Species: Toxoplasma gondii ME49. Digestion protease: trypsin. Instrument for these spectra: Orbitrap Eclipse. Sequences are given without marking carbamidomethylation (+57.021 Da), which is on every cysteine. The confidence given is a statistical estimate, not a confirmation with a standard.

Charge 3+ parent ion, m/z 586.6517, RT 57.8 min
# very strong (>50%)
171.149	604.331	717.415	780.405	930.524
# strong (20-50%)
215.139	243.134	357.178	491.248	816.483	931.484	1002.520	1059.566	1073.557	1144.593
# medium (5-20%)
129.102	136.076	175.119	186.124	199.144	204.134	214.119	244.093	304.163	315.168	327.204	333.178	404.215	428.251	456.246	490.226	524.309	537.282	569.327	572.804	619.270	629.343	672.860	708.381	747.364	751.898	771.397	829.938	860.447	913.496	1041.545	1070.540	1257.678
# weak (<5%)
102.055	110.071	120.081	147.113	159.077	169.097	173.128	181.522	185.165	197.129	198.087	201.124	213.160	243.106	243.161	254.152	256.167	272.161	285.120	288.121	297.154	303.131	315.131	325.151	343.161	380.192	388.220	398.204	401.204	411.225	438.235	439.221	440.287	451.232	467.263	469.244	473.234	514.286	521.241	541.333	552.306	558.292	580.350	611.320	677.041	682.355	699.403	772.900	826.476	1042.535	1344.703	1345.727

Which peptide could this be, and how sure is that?
VVGSASLAAAALKEGEER [near certain, 99%]

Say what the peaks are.
102.055  immonium E
171.149  a2
175.119  y1
199.144  b2
214.119  internal AAA
254.152  internal ASL-H2O
256.167  b3
272.161  internal ASL
297.154  internal KEG-H2O
303.131  internal GSAS
304.163  y2
315.168  internal KEG
327.204  internal LAAA
428.251  internal LKEG
490.226  y4
537.282  y10++
572.804  y11++
619.270  y5
629.343  y12++
672.860  y13++
708.381  y14++
747.364  y6
751.898  y15++
771.397  y16-H2O++
780.405  y16++
829.938  y17++
860.447  y7
931.484  y8
1002.520  y9
1073.557  y10
1144.593  y11
1257.678  y12
1344.703  y13
Probable second peptide in the scan: LENVLLSAEGK (2+), giving y1 147.113, y2 204.134, b2 243.134, y3 333.178, b3 357.178, y4 404.215, b4 456.246, y5 491.248, b5 569.327, y6 604.331, y7 717.415, y8 816.483, y9 930.524, y10 1059.566